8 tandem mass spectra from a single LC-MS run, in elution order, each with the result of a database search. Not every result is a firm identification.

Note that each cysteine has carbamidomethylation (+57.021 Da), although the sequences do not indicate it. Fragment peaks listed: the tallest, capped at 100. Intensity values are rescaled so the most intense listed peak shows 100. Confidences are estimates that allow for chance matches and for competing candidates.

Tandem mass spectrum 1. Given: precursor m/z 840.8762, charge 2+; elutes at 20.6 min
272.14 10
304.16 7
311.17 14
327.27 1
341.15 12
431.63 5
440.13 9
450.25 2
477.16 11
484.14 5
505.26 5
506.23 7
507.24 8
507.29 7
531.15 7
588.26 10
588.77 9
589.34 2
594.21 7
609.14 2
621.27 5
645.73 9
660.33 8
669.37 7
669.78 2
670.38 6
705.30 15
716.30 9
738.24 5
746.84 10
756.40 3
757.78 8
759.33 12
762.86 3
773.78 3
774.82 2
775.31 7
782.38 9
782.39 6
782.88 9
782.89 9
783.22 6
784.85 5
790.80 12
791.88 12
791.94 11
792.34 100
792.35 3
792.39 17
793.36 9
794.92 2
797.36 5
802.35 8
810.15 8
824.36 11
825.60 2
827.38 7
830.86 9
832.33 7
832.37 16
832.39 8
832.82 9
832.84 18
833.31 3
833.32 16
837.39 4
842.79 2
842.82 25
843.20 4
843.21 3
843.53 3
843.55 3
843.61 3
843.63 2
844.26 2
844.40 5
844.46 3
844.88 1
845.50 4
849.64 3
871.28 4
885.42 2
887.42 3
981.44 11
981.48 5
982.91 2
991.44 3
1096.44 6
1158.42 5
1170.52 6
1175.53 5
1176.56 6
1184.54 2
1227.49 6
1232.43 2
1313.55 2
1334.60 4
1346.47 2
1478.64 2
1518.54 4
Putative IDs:
1. SASPYPSHSLSS[Phospho]PQR	60%
2. SASPYPSHSLS[Phospho]SPQR	25%
3. SASPYPSHS[Phospho]LSSPQR	5%
These differ only in where the modification sits.
What each peak is for the leading candidate:
* 506.23 = b5
* 669.37 = y6-H3PO4
* 756.40 = y7-H3PO4
* 791.88 = parent-H3PO4^2+
* 797.36 = y14^2+
* 832.37 = parent-NH3^2+
* 991.44 = y8
* 1175.53 = y10

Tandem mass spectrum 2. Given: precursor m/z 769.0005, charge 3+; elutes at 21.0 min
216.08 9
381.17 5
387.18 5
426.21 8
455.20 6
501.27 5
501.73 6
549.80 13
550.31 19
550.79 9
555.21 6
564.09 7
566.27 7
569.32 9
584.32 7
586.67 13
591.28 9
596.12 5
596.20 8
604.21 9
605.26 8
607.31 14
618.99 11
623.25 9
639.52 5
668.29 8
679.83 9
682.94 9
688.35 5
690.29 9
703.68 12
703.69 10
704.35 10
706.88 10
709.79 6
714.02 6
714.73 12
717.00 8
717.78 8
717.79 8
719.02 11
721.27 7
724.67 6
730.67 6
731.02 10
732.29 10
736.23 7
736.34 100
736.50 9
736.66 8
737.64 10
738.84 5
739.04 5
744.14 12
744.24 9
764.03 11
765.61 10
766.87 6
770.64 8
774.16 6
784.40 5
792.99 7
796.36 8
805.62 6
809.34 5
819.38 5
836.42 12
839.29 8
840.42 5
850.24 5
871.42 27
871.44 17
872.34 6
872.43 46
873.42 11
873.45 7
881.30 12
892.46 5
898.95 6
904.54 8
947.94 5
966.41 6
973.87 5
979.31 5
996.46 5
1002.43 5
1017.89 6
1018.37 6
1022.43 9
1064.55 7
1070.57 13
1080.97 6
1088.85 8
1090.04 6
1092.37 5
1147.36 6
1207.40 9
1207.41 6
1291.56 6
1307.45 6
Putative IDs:
1. SRS[Phospho]GS[Phospho]SQELDVKPSASPQER	20%
2. S[Phospho]RSGS[Phospho]SQELDVKPSASPQER	20%
3. SRS[Phospho]GSS[Phospho]QELDVKPSASPQER	15%
4. S[Phospho]RSGSS[Phospho]QELDVKPSASPQER	15%
These differ only in where the modification sits.
What each peak is for the leading candidate:
* 549.80 = y10^2+
* 555.21 = b10-H3PO4^2+
* 604.21 = b10^2+
* 607.31 = y11^2+
* 717.79 = b12^2+
* 736.34 = parent-H3PO4^3+
* 796.36 = b15-H3PO4^2+
* 850.24 = b7
* 871.42 = y8
* 881.30 = b8-H3PO4
* 898.95 = y17-H3PO4^2+
* 947.94 = y17^2+
* 979.31 = b8
* 1022.43 = y18-H2O^2+
* 1092.37 = b9
* 1207.40 = b10

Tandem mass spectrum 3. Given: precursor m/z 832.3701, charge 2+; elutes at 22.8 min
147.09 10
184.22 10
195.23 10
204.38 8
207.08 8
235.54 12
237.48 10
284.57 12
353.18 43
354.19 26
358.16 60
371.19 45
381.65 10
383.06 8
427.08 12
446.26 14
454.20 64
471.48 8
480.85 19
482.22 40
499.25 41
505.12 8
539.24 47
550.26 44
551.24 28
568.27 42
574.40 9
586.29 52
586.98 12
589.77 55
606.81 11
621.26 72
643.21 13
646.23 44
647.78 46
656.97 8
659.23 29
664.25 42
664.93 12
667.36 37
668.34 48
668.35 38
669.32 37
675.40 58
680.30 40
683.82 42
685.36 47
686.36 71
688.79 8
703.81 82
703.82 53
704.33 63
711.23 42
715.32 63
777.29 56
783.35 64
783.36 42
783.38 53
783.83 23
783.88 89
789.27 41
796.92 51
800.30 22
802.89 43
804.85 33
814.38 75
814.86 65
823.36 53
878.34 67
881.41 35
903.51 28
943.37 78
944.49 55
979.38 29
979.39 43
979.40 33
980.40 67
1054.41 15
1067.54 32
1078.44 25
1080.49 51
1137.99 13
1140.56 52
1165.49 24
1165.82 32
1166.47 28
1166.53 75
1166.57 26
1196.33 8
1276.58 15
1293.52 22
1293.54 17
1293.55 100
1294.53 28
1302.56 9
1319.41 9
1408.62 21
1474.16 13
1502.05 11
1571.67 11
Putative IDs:
1. EQLQSVTTNSGY[Phospho]TR	98%
Formula: C65H107N20O29P
Bonds covered: 7 of 13
What each peak is:
* 353.18 = b3-H2O
* 371.19 = b3
* 482.22 = b4-NH3
* 499.25 = b4
* 568.27 = b5-H2O
* 586.29 = b5
* 646.23 = y5-NH3
* 668.34 = b6-NH3
* 685.36 = b6
* 703.82 = y12^2+
* 704.33 = y12^2+ M+1
* 777.29 = y6
* 783.38 = parent-H3PO4^2+
* 783.88 = parent-H3PO4^2+ M+1
* 823.36 = parent-H2O^2+
* 878.34 = y7
* 979.39 = y8
* 1078.44 = y9
* 1165.49 = y10
* 1293.55 = y11

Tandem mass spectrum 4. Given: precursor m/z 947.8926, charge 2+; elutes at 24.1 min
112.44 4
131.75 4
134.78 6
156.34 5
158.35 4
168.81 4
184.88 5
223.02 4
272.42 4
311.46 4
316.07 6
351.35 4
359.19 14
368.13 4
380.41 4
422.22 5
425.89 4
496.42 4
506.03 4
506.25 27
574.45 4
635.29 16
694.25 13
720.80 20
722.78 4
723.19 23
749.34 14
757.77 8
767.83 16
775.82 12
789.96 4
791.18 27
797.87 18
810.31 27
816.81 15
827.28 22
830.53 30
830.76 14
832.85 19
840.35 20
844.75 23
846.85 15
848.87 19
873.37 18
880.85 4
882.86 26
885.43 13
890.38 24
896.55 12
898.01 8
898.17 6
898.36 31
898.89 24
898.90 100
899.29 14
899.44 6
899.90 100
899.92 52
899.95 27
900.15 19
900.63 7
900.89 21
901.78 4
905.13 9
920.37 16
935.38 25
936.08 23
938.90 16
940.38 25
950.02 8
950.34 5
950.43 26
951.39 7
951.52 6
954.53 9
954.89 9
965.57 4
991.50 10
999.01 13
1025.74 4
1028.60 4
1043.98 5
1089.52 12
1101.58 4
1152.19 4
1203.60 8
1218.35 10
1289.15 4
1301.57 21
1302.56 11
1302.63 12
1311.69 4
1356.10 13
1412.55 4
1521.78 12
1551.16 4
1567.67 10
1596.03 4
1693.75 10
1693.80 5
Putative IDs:
1. MADFESGS[Phospho]IKNEEETK	60%
2. MADFES[Phospho]GSIKNEEETK	30%
These differ only in where the modification sits.
What each peak is for the leading candidate:
* 359.19 = y3-H2O
* 506.25 = y4
* 635.29 = y5
* 749.34 = y6
* 797.87 = y14-H3PO4^2+
* 873.37 = y15-H2O^2+
* 898.90 = parent-H3PO4^2+
* 938.90 = parent-H2O^2+
* 1203.60 = y11-H3PO4
* 1301.57 = y11

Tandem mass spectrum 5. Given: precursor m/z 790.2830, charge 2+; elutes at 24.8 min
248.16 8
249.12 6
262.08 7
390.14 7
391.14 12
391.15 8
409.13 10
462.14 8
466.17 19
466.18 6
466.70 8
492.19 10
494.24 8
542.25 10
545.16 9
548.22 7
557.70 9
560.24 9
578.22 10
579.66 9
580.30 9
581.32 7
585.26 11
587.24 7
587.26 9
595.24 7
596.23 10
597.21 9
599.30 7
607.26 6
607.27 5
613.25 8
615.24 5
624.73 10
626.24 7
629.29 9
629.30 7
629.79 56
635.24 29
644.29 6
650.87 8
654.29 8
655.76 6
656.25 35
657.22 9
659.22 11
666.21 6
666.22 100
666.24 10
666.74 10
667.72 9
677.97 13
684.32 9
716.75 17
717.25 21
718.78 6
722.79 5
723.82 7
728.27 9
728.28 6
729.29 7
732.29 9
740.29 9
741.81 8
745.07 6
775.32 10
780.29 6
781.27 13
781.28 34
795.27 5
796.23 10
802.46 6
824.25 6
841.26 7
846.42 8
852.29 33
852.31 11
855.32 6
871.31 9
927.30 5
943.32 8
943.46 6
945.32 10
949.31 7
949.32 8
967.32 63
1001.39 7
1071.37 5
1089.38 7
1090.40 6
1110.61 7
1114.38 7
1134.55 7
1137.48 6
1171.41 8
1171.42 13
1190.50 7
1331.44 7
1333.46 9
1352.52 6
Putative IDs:
1. FTCGFDGCGSTY[Phospho]K	99%
Formula: C64H91N16O25PS2
Bonds covered: 11 of 12
What each peak is:
* 249.12 = b2
* 390.14 = y2
* 466.17 = b4
* 557.70 = y9^2+
* 578.22 = y4
* 613.25 = b5
* 635.24 = y5
* 657.22 = y11-H2O^2+
* 666.22 = y11^2+
* 716.75 = y12^2+
* 717.25 = y12^2+ M+1
* 728.27 = b6
* 781.28 = parent-H2O^2+
* 795.27 = y6
* 852.29 = y7
* 927.30 = b8-H2O
* 945.32 = b8
* 949.31 = y8-H2O
* 967.32 = y8
* 1071.37 = b10-H2O
* 1089.38 = b10
* 1114.38 = y9
* 1171.42 = y10
* 1331.44 = y11

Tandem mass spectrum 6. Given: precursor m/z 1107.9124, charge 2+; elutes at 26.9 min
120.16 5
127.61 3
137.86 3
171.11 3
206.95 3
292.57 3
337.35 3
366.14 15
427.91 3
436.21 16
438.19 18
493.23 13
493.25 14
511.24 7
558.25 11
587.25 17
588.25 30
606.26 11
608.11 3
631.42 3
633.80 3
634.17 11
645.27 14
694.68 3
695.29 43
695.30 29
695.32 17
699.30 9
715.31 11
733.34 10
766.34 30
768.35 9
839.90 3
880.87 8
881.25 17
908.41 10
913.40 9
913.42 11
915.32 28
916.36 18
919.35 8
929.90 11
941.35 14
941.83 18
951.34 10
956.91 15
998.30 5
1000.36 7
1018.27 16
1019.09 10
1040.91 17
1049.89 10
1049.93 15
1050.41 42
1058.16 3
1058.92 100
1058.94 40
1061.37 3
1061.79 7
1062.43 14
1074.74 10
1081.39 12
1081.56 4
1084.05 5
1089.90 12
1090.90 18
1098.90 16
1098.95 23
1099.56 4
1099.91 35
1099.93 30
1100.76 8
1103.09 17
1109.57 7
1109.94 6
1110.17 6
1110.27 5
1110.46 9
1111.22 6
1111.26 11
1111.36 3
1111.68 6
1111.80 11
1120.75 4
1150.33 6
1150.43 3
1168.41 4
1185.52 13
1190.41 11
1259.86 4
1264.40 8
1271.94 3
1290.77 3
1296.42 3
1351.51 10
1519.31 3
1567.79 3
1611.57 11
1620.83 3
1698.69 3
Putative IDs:
1. ESVAS[Phospho]MGADSGDDFASDGSSSR	45%
2. ESVASMGADS[Phospho]GDDFASDGSSSR	35%
3. ES[Phospho]VASMGADSGDDFASDGSSSR	10%
These differ only in where the modification sits.
What each peak is for the leading candidate:
* 436.21 = y4
* 493.23 = y5
* 587.25 = b6-H3PO4
* 695.29 = y7
* 715.31 = b8-H3PO4
* 766.34 = y8
* 913.40 = y9
* 941.83 = y19-NH3^2+
* 1058.92 = parent-H3PO4^2+
* 1098.90 = parent-H2O^2+
* 1351.51 = b14-H3PO4

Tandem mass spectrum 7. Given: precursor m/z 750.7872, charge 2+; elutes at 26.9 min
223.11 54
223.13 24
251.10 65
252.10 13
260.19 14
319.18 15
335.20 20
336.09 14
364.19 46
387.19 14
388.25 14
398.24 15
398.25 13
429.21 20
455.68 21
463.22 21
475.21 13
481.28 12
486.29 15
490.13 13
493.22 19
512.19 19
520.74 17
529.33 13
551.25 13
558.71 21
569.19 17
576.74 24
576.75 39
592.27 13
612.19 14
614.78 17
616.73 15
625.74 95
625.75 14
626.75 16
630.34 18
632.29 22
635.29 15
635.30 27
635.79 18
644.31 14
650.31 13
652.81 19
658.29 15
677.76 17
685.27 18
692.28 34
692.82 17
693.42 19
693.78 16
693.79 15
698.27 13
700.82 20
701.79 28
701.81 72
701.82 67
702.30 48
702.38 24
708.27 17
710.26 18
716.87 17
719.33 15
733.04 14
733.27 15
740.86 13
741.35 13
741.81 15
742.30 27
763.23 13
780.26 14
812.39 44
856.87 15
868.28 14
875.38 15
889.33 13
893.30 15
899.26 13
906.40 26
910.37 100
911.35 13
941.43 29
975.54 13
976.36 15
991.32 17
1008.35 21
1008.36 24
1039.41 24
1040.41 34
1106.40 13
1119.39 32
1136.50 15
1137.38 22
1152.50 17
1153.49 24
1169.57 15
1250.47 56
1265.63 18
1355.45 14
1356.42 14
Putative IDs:
1. SYLEGS[Phospho]S[Phospho]DNQLK	90%
Formula: C56H91N15O29P2
Bonds covered: 4 of 11
What each peak is:
* 223.11 = a2
* 251.10 = b2
* 364.19 = b3
* 388.25 = y3
* 455.68 = y8-H3PO4^2+
* 463.22 = internal YLEG
* 475.21 = b4-H2O
* 493.22 = b4
* 569.19 = y9^2+
* 576.75 = y10-H3PO4^2+
* 616.73 = y10-H2O^2+
* 625.74 = y10^2+
* 658.29 = y11-H3PO4^2+
* 698.27 = y11-H2O^2+
* 701.79 = parent-H3PO4^2+
* 910.37 = y8-H3PO4
* 991.32 = y8-NH3
* 1008.35 = y8
* 1039.41 = y9-H3PO4
* 1119.39 = y9-H2O
* 1137.38 = y9
* 1152.50 = y10-H3PO4
* 1250.47 = y10

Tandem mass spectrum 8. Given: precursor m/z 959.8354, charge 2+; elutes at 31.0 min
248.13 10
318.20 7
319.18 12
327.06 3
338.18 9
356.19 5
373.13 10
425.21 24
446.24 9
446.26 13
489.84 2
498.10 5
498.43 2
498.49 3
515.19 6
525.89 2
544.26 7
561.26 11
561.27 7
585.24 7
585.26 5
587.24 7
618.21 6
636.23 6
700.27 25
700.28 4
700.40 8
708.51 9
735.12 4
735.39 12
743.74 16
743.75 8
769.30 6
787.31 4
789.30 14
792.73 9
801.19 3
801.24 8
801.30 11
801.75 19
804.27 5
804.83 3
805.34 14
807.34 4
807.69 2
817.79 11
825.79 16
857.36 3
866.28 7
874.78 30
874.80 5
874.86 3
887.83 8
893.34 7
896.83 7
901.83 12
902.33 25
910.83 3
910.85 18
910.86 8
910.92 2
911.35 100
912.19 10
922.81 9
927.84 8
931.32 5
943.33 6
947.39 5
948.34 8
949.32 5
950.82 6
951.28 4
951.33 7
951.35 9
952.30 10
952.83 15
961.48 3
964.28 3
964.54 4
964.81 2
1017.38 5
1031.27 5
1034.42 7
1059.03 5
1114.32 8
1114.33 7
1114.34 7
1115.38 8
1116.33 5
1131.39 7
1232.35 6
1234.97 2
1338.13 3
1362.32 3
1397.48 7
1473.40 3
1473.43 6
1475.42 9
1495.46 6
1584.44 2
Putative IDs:
1. GLFQDEDS[Phospho]CSDCSYR	75%
2. GLFQDEDSCS[Phospho]DCSYR	25%
These differ only in where the modification sits.
What each peak is for the leading candidate:
* 338.18 = y2
* 373.13 = internal QDE
* 425.21 = y3
* 446.24 = b4
* 561.27 = b5
* 585.24 = y4
* 700.27 = y5
* 769.30 = y6-H2O
* 787.31 = y6
* 792.73 = y12-NH3^2+
* 801.24 = y12^2+
* 805.34 = b7
* 825.79 = y13-H3PO4^2+
* 866.28 = y13-NH3^2+
* 874.78 = y13^2+
* 910.85 = parent-H3PO4^2+
* 922.81 = y14-NH3^2+
* 931.32 = y14^2+
* 950.82 = parent-H2O^2+
* 951.33 = parent-NH3^2+
* 1114.33 = y8
* 1114.34 = b9-H2O
* 1131.39 = y9-H3PO4
* 1473.43 = y11
* 1584.44 = y12-NH3

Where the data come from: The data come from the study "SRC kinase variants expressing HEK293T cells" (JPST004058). The analysed material came from Homo sapiens. Sample conditions: strain: HEK293T; material: cell lysate; extract: TiO2 phosphopeptide enrichment. The protease used was trypsin.